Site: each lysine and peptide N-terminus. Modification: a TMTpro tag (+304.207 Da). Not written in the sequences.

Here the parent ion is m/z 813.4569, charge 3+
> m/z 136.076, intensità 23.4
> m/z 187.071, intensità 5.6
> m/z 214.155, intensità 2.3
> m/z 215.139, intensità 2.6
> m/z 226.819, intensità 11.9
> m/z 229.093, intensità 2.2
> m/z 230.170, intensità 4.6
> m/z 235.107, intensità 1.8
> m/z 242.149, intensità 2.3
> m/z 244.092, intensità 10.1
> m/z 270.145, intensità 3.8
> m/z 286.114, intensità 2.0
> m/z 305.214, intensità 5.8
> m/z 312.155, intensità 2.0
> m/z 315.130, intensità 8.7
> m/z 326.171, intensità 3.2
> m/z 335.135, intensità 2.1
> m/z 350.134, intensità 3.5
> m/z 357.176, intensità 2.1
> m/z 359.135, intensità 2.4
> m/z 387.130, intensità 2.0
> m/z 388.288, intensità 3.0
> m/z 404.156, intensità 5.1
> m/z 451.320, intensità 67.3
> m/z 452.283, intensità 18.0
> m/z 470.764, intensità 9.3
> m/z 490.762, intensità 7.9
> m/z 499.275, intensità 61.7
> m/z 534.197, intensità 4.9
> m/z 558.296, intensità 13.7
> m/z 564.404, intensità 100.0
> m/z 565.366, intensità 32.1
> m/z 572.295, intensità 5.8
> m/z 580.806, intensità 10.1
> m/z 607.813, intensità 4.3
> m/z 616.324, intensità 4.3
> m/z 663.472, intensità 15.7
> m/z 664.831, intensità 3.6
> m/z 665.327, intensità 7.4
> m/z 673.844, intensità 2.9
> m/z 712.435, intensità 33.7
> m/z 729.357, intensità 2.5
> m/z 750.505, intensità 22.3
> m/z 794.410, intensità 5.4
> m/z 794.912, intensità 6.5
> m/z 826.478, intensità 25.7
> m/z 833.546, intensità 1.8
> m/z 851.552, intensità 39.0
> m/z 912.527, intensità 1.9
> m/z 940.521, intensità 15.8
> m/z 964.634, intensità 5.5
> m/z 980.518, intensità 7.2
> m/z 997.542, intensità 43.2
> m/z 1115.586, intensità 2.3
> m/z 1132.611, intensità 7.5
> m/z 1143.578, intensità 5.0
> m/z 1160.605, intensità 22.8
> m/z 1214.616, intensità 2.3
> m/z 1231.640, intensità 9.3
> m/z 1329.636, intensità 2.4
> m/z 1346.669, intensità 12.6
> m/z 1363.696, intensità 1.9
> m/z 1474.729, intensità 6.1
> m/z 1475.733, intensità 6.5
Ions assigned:
m/z 136.076: immonium Y
m/z 187.071: int. AD
m/z 214.155: int. QI-CO
m/z 215.139: int. IT
m/z 229.093: int. NN
m/z 235.107: int. YA
m/z 242.149: int. QI
m/z 244.092: int. DQ
m/z 286.114: int. NNG
m/z 305.214: cleaved tag
m/z 315.130: int. ADQ
m/z 335.135: int. NGY
m/z 350.134: int. YAD
m/z 357.176: int. DQI
m/z 451.320: y1
m/z 452.283: b1
m/z 564.404: y2
m/z 565.366: b2
m/z 663.472: y3
m/z 712.435: b3
m/z 750.505: y4
m/z 826.478: b4
m/z 833.546: y5-H2O
m/z 851.552: y5
m/z 912.527: a5
m/z 940.521: b5
m/z 964.634: y6
m/z 980.518: b6-NH3
m/z 997.542: b6
m/z 1132.611: a7
m/z 1143.578: b7-NH3
m/z 1160.605: b7
m/z 1214.616: b8-NH3
m/z 1231.640: b8
m/z 1329.636: b9-NH3
m/z 1346.669: b9
m/z 1474.729: b10
m/z 1475.733: b10 M+1
First choice: FLFNNGYADQITSVLK [0.99]
Elemental formula: C101[13C]14H178N22[15N]4O31
Calculated monoisotopic mass: 2437.3502 Da
Precursor error: -0.6 ppm
Explained intensity: 75%
Cleavages seen: 15 of 15

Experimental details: For digestion, trypsin was used. Instrument used: Orbitrap Fusion Lumos.